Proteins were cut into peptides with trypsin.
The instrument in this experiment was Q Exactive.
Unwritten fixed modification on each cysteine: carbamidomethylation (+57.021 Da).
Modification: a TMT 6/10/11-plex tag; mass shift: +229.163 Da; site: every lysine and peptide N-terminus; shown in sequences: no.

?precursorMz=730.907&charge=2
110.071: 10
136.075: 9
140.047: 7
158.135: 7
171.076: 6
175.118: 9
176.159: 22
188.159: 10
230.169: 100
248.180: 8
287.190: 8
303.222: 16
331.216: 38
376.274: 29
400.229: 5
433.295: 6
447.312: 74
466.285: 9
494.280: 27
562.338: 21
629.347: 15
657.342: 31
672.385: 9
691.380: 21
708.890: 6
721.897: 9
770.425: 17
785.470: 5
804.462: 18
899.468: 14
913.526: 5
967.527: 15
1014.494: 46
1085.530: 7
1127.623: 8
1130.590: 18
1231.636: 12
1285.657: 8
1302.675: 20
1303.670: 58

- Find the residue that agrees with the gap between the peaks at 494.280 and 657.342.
  The residue mass of tyrosine (Y) is 163.063, which matches the gap of 163.062.

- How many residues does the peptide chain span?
  It contains 8 residues.

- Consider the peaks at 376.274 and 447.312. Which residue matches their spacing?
  Measured gap 71.038 versus residue mass 71.037: a match to alanine (A).

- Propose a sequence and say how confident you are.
  TYYLEDAK [0.99]

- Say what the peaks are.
  immonium Y (136.075), cleaved tag (230.169), a1 (303.222), b1 (331.216), y1 (376.274), y2 (447.312), a2 (466.285), b2 (494.280), y3 (562.338), a3 (629.347), b3 (657.342), y4 (691.380), precursor-18^2 (721.897), b4 (770.425), y5 (804.462), b5 (899.468), y6 (967.527), b6 (1014.494), b7 (1085.530), y7 (1130.590)

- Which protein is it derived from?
  PDK1-type PH domain-containing protein (NEMVEDRAFT_v1g148883, A7T7H6), residues 57 to 64.

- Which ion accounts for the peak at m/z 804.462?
  m/z 804.462 corresponds to y5, i.e. the last 5 residues (LEDAK), charge 1+.

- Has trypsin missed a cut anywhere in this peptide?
  Zero.